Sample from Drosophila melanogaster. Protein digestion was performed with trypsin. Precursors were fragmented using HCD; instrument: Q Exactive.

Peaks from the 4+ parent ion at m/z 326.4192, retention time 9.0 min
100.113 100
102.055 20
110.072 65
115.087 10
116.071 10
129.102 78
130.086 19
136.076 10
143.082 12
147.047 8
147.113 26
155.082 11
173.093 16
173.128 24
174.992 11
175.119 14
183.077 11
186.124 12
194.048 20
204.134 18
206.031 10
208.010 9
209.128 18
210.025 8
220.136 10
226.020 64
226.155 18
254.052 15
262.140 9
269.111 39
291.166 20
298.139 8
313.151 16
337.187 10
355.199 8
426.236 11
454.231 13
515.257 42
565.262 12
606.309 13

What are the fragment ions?
147.11: y1+ | 262.14: y2+ | 606.31: y5+ | 226.16: b2+ | 355.20: b3+ | 426.24: b4+ | 129.10: y1-H2O+ | 130.09: y1-NH3+ | 209.13: b2-NH3+ | 337.19: b3-H2O+ | 102.06: imm. E

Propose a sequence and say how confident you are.
KPEAAAESEKDK
Chance of being right: 0.99

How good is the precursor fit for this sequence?
Error +1.1 ppm vs. calculated m/z 326.4189.

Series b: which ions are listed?
b2, b3 and b4.

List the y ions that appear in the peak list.
y1, y2 and y5.